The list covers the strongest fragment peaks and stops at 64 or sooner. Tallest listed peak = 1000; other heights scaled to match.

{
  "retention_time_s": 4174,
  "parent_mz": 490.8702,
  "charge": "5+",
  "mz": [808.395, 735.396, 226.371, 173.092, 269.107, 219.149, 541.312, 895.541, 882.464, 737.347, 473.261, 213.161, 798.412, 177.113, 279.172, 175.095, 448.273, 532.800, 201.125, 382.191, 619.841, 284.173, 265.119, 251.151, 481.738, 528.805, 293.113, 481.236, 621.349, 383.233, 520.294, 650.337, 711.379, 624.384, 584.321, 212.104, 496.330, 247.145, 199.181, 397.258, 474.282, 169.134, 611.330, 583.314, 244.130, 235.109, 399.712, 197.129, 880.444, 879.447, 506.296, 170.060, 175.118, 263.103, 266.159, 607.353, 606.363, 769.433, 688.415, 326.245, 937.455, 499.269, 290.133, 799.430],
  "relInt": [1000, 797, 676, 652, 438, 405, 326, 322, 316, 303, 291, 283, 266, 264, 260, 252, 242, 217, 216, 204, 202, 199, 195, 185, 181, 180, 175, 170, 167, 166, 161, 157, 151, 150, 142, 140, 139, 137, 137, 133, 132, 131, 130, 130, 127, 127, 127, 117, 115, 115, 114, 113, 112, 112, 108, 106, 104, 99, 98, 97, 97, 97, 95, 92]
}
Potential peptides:
  MHIFKPVSVQAMWSALQVLHK | confident, 99%
Modifications: none | Elemental formula: C114H180N30O26S2 | Theoretical neutral mass: 2449.3126 Da | Bond coverage: 12 of 20 | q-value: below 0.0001 | From protein: Protein phosphatase Slingshot homolog 1 (SSH1, Q8WYL5) | Residues: 167-187 | Observed mass: 2449.315 Da | Order taken from the database: M1-H2, F4-V7, S8-V9, S14-L16, H20-K21
Labelled peaks: 269.107 b2; 284.173 y2; 382.191 b3; 383.233 int(PVSV); 397.258 y3; 448.273 y8(2+); 496.330 y4; 520.294 b9(2+); 532.800 y9-NH3(2+); 541.312 y9(2+); 584.321 b10(2+); 607.353 y5-NH3; 611.330 b11-NH3(2+); 619.841 b11(2+); 624.384 y5; 799.430 y14(2+); 895.541 y8
Apparently also in the isolation window: TFHIFYQLLSGAGEHLK, 4+, precursor 491.01. Ions: 499.269 b4; 711.379 y7; 798.412 y8; 937.455 b7

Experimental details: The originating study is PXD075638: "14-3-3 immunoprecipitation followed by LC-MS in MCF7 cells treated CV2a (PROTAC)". Origin (species): Homo sapiens. Experimental condition: strain: MCF7; material: cells; extract: pan-14-3-3 immunoprecipitation. Enzyme used for proteolysis: trypsin. Instrument = Orbitrap Exploris 480; fragmentation = HCD.